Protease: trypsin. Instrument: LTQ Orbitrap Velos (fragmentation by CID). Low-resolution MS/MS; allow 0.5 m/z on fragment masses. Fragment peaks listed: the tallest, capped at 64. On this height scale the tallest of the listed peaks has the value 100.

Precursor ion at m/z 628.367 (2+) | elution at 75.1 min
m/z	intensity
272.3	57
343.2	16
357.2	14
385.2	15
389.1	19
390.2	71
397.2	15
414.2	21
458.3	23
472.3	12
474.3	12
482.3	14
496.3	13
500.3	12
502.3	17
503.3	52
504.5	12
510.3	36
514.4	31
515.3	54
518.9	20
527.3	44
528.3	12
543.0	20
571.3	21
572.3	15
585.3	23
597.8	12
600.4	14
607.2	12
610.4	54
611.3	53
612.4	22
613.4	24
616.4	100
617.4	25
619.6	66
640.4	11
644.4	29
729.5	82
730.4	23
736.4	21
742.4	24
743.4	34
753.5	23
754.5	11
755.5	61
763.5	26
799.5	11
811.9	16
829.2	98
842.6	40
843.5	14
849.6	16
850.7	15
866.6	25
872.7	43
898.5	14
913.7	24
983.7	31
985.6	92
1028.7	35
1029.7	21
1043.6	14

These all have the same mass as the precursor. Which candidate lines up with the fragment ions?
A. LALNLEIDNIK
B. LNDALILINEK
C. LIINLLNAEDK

LNDALILINEK, option B. Series b and y, matched ions: 1 for A, 15 for B and 4 for C.

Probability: 99%
Fragment matches:
ion	m/z
y3	390.2
y4	503.3
y5	616.4
y6	729.5
y7	842.6
y8	913.7
y9	1028.7
b3	343.2
b4	414.2
b5	527.3
b6	640.4
b7	753.5
b8	866.6
b4-NH3	397.2
b5-NH3	510.3
b7-NH3	736.4
b8-NH3	849.6
p-H2O^2	619.6
y4 M+1	504.5
b5 M+1	528.3
y5 M+1	617.4
y6 M+1	730.4
b7 M+1	754.5
y7 M+1	843.5
y9 M+1	1029.7